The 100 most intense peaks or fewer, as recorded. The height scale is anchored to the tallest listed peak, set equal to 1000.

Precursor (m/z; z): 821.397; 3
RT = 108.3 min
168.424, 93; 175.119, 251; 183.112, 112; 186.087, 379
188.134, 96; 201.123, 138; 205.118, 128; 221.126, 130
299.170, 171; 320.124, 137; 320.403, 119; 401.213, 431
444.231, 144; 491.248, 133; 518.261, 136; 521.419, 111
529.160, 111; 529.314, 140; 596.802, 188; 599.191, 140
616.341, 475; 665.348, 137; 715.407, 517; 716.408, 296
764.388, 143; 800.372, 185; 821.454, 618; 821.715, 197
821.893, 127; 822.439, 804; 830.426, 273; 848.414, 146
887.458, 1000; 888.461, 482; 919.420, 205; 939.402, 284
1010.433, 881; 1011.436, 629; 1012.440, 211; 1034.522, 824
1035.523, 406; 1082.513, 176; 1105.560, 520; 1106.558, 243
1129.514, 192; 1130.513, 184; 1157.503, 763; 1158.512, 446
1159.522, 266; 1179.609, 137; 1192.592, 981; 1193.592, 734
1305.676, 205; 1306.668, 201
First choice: ANILHDDC(+57.02)AFLSAFGDVSKPER
Chance of being right: 0.99
Modifications: carbamidomethylation on C8
Molecular formula: C107H164N30O35S
Calculated mass: 2461.1696 Da
Intensity explained: 77%
Bond coverage: 14 of 21
Organism: Homo sapiens
Observed mass: 2461.169 Da
Assignments: 175.12: y1, 183.11: LS-H2O internal, 186.09: b2, 201.12: LS internal, 299.17: b3, 320.12: FGD internal, 401.21: y3, 444.23: y8 2+, 596.80: y11 2+, 616.34: y5, 715.41: y6, 716.41: y6 isotope, 830.43: y7, 887.46: y8, 888.46: y8 isotope, 939.40: b8, 1010.43: b9, 1011.44: b9 isotope, 1012.44: b9 2nd isotope, 1034.52: y9, 1035.52: y9 isotope, 1082.51: y19 2+, 1105.56: y10, 1106.56: y10 isotope, 1129.51: a10, 1130.51: a10 isotope, 1157.50: b10, 1158.51: b10 isotope, 1159.52: b10 2nd isotope, 1192.59: y11, 1193.59: y11 isotope, 1305.68: y12, 1306.67: y12 isotope

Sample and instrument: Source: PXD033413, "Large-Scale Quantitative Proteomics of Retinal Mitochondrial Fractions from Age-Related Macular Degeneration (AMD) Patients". Species sampled: Homo sapiens. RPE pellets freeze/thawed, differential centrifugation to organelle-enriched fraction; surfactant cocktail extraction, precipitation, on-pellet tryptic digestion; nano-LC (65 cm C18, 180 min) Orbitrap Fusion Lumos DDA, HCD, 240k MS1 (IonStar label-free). The sample: material: retinal pigment epithelium, organelle-enriched fraction; clinical group: no AMD (Minnesota Grading System stage 1). The proteins had been digested by trypsin. The peptides were measured on Orbitrap Fusion Lumos.